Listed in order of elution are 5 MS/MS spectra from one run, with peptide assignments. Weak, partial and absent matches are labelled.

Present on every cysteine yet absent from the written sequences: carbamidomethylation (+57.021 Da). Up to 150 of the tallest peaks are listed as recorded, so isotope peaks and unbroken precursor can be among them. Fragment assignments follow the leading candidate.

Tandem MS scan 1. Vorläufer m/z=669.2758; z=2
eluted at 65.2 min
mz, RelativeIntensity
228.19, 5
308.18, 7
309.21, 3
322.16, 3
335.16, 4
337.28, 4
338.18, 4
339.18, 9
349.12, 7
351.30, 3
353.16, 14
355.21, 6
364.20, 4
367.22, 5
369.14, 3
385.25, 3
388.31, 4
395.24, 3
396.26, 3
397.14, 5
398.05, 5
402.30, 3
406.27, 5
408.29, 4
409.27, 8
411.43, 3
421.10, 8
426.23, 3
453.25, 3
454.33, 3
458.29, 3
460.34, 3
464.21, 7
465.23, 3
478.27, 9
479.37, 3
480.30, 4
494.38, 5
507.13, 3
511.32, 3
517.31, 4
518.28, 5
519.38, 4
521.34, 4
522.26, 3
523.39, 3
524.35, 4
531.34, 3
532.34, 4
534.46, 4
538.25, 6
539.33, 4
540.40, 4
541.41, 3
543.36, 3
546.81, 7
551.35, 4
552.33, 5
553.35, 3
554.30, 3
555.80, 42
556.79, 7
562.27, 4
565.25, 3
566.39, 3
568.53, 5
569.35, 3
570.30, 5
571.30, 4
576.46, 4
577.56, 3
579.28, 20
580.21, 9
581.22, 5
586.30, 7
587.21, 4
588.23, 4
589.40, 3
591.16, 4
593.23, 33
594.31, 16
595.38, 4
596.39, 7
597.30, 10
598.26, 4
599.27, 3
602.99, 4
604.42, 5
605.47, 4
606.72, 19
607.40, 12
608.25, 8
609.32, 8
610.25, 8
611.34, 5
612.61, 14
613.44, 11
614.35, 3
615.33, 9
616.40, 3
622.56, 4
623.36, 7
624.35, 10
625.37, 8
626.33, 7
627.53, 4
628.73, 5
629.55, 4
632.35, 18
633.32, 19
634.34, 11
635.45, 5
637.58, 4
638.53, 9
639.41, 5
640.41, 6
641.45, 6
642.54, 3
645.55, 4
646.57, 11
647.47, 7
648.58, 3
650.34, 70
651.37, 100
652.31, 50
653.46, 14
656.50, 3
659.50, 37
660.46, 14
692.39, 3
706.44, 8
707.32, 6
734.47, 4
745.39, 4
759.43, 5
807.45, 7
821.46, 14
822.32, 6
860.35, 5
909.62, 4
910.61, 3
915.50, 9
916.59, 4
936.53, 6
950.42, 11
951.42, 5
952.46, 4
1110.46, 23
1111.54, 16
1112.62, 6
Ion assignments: {"555.80": "y8++", "593.23": "y4", "1110.46": "y8", "632.35": "b5", "1111.54": "y8 13C", "594.31": "y4 13C", "821.46": "y6", "950.42": "y7", "478.27": "y3", "615.33": "b5-NH3", "706.44": "y5", "822.32": "y6 13C", "228.19": "b2", "951.42": "y7 13C", "860.35": "b7", "335.16": "y2", "745.39": "b6", "517.31": "b4", "616.40": "b5-NH3 13C", "479.37": "y3 13C"}
Assignment: LNCEDIDE[Methyl]CR (more likely than not, 75%) / LNCEDID[Methyl]ECR (less likely, 10%)
Species: Homo sapiens

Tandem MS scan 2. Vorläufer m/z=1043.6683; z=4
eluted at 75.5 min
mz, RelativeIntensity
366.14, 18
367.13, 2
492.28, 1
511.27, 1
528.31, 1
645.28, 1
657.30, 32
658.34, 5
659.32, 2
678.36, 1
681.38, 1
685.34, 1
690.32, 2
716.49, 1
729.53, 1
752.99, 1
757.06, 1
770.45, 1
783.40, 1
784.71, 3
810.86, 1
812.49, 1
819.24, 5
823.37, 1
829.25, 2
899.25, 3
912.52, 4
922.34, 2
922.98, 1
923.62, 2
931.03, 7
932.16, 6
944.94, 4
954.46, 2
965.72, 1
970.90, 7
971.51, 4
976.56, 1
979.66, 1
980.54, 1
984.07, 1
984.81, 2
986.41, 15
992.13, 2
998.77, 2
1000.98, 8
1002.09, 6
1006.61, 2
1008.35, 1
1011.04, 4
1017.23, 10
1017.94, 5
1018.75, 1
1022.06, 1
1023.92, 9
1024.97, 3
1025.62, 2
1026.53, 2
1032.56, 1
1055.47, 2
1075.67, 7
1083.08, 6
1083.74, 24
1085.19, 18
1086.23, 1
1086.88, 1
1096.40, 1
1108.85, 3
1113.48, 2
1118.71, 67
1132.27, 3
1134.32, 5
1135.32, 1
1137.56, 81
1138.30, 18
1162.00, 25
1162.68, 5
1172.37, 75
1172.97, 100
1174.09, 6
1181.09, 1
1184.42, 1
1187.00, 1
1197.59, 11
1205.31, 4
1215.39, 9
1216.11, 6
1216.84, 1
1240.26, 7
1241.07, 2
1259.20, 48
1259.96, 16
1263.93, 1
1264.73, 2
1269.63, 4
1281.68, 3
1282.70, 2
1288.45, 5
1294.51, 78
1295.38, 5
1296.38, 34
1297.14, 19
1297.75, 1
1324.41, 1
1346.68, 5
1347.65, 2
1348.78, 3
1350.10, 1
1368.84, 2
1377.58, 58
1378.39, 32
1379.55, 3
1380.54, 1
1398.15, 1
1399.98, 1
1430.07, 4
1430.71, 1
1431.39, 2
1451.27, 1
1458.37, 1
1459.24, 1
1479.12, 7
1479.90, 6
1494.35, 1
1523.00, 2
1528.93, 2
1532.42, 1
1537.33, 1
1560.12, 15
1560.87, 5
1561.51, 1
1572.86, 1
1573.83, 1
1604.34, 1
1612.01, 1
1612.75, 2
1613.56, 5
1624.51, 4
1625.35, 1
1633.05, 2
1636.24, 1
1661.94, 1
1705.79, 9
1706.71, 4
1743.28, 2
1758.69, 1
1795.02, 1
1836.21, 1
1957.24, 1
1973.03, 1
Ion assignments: -
Assignment: none found

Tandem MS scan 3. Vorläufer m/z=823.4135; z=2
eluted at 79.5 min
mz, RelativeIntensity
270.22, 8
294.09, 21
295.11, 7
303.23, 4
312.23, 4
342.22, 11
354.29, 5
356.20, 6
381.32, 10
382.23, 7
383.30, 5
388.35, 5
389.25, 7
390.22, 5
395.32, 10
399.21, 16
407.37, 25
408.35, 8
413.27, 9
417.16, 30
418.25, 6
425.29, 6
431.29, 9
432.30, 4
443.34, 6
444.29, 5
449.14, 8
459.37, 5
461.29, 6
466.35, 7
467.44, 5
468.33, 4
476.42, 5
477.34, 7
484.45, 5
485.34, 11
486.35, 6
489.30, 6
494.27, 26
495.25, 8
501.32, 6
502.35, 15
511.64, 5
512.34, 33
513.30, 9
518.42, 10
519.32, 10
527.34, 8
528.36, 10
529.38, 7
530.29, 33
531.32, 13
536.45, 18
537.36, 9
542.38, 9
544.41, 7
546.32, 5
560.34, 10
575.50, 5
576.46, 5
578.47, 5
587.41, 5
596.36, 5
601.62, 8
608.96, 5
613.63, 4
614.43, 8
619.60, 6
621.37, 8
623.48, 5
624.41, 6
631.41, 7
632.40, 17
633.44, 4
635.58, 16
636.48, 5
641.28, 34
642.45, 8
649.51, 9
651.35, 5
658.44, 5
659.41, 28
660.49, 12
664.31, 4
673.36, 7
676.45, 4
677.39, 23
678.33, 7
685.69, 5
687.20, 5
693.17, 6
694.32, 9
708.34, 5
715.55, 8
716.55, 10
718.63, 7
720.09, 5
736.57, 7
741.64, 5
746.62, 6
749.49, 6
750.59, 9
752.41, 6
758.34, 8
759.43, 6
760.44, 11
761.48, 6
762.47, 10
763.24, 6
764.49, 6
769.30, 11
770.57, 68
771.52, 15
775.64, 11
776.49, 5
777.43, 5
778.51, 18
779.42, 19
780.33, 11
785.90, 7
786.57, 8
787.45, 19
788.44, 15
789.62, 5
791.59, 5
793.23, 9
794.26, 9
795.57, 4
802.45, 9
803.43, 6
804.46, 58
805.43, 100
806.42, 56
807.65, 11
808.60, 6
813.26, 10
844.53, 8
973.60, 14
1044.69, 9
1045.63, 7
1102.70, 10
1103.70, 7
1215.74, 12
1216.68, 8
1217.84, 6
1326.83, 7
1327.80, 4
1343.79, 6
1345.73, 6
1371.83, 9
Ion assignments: -
Assignment: no peptide assigned

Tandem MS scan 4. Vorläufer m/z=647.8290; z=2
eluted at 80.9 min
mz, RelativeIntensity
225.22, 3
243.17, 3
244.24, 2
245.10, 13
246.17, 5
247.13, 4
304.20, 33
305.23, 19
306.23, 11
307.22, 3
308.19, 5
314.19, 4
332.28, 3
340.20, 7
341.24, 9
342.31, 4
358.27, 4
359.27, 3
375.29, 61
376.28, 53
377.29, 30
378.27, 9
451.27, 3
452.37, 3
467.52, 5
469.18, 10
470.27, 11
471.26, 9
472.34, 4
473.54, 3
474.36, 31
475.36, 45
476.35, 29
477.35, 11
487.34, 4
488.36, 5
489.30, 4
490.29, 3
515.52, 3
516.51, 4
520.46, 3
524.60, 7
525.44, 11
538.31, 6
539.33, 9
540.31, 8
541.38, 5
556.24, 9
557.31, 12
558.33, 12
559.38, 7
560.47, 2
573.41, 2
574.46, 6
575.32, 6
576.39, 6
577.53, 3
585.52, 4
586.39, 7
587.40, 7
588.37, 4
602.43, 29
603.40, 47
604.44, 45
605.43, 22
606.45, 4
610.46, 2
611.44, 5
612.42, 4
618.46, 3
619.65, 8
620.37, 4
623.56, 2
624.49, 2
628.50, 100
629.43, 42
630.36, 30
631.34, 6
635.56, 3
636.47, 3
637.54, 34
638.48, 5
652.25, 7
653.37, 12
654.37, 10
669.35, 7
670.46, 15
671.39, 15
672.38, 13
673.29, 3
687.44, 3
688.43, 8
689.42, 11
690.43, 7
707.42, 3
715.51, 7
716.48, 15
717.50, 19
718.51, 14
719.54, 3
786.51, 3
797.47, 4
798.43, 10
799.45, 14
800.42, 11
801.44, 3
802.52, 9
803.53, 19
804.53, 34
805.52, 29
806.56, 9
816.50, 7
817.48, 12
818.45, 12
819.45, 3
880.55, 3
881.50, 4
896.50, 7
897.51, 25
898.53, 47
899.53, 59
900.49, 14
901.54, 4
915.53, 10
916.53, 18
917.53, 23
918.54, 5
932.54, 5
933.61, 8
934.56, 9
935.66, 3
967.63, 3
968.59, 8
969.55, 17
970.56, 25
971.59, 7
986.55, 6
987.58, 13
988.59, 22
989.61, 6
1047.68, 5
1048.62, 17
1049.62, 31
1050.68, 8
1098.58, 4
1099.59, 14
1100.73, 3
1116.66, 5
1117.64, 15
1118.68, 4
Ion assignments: {"375.29": "y3", "899.53": "b8-H2O", "804.53": "y7", "637.54": "prec-H2O++", "474.36": "y4", "917.53": "b8", "916.53": "y8-NH3", "1048.62": "y9", "716.48": "y6-NH3", "1117.64": "b10", "900.49": "b8-H2O 13C", "1099.59": "b10-H2O", "245.10": "y2-NH3", "470.27": "b4-H2O", "915.53": "y8-H2O", "341.24": "b3-H2O", "933.61": "y8", "715.51": "y6-H2O", "488.36": "b4", "918.54": "b8 13C", "1118.68": "b10 13C", "1100.73": "b10-H2O 13C", "786.51": "y7-H2O", "573.41": "y5"}
Assignment: DKDEACVVLSR via the M+3 peak (highly likely, 90%)
Modifications: only the fixed ones
Bond coverage: 7 of 10
Species: Homo sapiens

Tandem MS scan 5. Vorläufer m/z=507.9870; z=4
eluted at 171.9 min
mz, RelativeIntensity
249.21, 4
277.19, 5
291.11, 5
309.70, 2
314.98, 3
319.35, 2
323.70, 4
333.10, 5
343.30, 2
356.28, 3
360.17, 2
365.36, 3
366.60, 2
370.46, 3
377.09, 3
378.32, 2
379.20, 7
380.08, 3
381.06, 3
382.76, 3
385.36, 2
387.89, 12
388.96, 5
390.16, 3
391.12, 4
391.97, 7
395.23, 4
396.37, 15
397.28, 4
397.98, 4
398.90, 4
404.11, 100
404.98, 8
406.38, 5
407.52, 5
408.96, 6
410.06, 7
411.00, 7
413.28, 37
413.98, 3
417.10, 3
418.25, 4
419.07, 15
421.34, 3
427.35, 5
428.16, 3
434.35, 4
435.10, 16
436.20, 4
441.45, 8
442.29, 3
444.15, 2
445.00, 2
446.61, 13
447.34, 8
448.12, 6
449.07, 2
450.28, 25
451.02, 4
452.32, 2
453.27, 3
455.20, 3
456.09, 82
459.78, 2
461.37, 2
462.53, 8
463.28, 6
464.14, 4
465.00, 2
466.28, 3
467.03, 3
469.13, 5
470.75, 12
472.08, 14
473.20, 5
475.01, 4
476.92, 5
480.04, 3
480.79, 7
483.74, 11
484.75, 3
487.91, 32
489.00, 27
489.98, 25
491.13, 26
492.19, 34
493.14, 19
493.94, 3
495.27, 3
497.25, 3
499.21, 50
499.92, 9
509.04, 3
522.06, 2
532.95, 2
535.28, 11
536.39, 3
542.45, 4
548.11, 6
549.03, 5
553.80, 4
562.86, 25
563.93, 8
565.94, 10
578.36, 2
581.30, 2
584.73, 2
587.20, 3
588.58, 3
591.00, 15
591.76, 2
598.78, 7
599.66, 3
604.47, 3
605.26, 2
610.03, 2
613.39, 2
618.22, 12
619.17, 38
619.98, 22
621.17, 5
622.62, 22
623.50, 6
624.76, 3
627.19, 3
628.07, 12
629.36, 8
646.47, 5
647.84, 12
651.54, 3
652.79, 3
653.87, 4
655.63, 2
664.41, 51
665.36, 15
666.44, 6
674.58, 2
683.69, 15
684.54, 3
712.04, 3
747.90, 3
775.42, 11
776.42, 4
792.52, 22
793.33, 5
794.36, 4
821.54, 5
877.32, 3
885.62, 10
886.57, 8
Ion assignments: {"456.09": "b11+++", "664.41": "y5", "499.21": "b12+++", "619.17": "b10++", "413.28": "b10+++", "562.86": "b9++", "792.52": "y6 or y12++", "683.69": "b11++", "665.36": "y5 13C", "535.28": "y4", "775.42": "y6-NH3", "885.62": "b14++", "776.42": "y6-NH3 13C", "536.39": "y4 13C"}
Assignment: AMKDEEKM[Dioxidation]ELQEM[Oxidation]QLK (about even, 40%) / AMKDEEKM[Dioxidation]EIQEM[Oxidation]QLK (about even, 40%) / AM[Dioxidation]KDEEKMELQEM[Oxidation]QLK (less likely, 10%)

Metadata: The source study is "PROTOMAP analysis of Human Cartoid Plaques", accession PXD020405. The sample was prepared from Homo sapiens. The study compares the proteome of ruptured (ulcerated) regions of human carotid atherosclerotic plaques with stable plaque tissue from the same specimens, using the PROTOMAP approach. Sample conditions: material: carotid atherosclerotic plaque tissue; clinical group: carotid atherosclerosis; method: SDS-PAGE in-gel tryptic digest, label-free LC-MS/MS; fraction: gel band 14. The sample was digested using trypsin. Fragmentation by CID. Fragment masses are of low resolution, good to about 0.5 m/z.